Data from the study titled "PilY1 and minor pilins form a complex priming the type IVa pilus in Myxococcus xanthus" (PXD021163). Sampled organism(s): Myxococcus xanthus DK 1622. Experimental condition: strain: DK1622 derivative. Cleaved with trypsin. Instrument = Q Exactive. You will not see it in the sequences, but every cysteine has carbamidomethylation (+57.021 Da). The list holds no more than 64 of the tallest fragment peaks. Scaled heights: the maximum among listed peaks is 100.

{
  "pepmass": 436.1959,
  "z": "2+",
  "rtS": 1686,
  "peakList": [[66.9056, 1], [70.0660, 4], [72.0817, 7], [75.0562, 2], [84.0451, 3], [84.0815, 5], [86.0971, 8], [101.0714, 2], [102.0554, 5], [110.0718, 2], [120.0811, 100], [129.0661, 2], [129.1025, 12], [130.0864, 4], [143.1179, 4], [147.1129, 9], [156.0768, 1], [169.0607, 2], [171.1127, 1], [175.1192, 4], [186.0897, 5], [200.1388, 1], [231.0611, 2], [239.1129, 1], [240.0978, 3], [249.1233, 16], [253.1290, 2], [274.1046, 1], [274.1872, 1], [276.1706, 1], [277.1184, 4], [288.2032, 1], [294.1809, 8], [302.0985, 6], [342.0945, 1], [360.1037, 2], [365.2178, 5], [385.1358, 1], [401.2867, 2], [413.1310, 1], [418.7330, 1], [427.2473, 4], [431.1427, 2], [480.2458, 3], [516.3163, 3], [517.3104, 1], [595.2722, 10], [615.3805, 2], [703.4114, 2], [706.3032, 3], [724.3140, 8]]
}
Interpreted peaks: y1 +K at 147.11; y2 +F at 294.18; y3 +A at 365.22; y4 +D at 480.25; y5 +D at 595.27; y6 +E at 724.31; b2 +FE at 277.12; y1-H2O at 129.10; y1-NH3 at 130.09; y2-H2O at 276.17; y6-H2O at 706.30; a2 at 249.12; internal DD at 231.06; internal DDA at 302.10; internal EDD-H2O at 342.09; internal EDD at 360.10; internal EDDA at 431.14; imm E-H2O at 84.05; imm K-NH3 at 84.08; imm E at 102.06; imm F at 120.08
Candidate: FEDDAFK (99%)
Modified residues: none
Calculated monoisotopic mass: 870.3759 Da
Precursor mass error: +1.5 ppm
Backbone bonds with an ion: 6 of 6
Protein match: Serine--tRNA ligase (serS, Q1DAZ4)
Location: 213-219
Neutral mass: 870.377 Da